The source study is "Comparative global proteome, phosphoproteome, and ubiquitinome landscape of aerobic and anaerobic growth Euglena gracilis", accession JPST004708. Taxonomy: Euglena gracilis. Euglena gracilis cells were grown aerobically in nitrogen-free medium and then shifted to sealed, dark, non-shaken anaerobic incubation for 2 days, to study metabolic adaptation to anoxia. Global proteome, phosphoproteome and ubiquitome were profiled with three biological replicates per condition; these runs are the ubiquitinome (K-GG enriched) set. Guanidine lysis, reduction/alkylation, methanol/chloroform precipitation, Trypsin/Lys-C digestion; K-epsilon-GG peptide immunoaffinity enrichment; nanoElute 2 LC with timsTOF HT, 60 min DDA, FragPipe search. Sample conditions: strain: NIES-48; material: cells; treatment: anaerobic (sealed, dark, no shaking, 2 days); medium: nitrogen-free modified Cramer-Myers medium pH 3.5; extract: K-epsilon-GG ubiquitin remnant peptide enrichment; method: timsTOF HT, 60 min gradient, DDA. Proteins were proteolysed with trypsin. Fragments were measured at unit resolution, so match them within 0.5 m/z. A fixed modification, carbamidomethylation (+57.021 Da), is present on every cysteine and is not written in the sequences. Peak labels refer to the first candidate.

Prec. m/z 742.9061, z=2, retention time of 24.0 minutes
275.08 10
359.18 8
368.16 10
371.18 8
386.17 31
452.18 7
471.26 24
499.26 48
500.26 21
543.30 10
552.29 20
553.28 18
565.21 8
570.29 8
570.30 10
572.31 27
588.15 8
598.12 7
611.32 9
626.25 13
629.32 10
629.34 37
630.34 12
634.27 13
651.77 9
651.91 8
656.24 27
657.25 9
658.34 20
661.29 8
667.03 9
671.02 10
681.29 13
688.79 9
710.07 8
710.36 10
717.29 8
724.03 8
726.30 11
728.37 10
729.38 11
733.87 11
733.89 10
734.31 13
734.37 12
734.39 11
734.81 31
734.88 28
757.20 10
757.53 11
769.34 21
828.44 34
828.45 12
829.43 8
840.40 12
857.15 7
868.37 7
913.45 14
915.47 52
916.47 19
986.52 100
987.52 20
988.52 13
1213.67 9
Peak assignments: 572.31 [y6], 629.34 [y7], 757.53 [y8], 828.44 [y9], 915.47 [y10], 986.52 [y11], 1213.67 [y13], 386.17 [b4], 499.26 [b5], 570.30 [b6], 728.37 [b8], 913.45 [b10], 611.32 [y7-H2O], 368.16 [b4-H2O], 552.29 [b6-H2O], 710.36 [b8-H2O], 471.26 [a5], 733.87 [precursor-H2O(2+)], 734.81 [precursor-NH3(2+)], 500.26 [b5+i], 630.34 [y7+i], 916.47 [y10+i], 987.52 [y11+i]
Proposed peptide: LGTNIASAQGPTGLGK, probability 99%
Calculated mass: 1483.7995 Da | Precursor mass error: -1.2 ppm | Matched intensity: 55% | Source protein: Photosystem II CP43 reaction center protein (psbC, P05700) | Order taken from the database: L1-T3, P11-K16